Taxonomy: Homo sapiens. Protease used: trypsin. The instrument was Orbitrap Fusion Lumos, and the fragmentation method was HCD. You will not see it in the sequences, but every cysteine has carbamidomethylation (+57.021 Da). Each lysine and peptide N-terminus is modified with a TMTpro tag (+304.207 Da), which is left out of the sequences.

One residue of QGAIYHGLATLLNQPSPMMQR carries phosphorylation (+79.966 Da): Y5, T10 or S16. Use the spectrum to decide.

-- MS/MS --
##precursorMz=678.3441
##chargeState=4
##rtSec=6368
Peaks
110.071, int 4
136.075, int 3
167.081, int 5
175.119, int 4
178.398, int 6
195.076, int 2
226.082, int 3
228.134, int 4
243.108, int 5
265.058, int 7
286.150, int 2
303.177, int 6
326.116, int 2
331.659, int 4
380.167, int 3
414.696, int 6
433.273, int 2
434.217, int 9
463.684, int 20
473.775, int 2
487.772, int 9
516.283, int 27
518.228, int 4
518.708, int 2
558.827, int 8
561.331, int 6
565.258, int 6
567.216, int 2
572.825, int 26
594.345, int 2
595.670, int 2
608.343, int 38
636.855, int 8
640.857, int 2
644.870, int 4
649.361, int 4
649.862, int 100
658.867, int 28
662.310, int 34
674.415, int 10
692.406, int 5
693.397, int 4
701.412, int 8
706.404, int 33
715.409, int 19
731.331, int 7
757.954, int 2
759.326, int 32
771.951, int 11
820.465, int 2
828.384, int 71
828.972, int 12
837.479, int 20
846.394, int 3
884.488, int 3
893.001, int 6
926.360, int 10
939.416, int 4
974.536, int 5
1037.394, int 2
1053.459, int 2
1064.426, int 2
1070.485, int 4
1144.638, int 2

Modified at S16: QGAIYHGLATLLNQPS(+79.97)PMMQR. Placement on S16 fits y7 2+ at 463.684, b10 2+ at 658.867 and b11 2+ at 715.409; placement on T10 does not. Localization to S16 is in line with b7 2+ at 516.283, b9 2+ at 608.343 and b10 2+ at 658.867; localization to Y5 is not.

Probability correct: 0.99
Assignments: 110.071 immonium H, 136.075 immonium Y, 175.119 y1, 228.134 internal LN, 243.108 internal NQ, 265.058 internal PS(+79.97), 286.150 y2-NH3, 303.177 y2, 331.659 y5 2+, 414.696 y7-H3PO4 2+, 433.273 b1, 434.217 y3, 463.684 y7 2+, 487.772 b6 2+, 516.283 b7 2+, 518.708 y8-H2O 2+, 561.331 b3, 565.258 y4, 572.825 b8 2+, 608.343 b9 2+, 649.862 b10-H2O 2+, 658.867 b10 2+, 662.310 y5, 674.415 b4, 706.404 b11-H2O 2+, 715.409 b11 2+, 731.331 y6-H3PO4, 771.951 b12 2+, 828.384 y7-H3PO4, 828.972 b13 2+, 837.479 b5, 884.488 b14-NH3 2+, 893.001 b14 2+, 926.360 y7, 974.536 b6, 1037.394 y8-NH3, 1070.485 y9-H3PO4, 1144.638 b8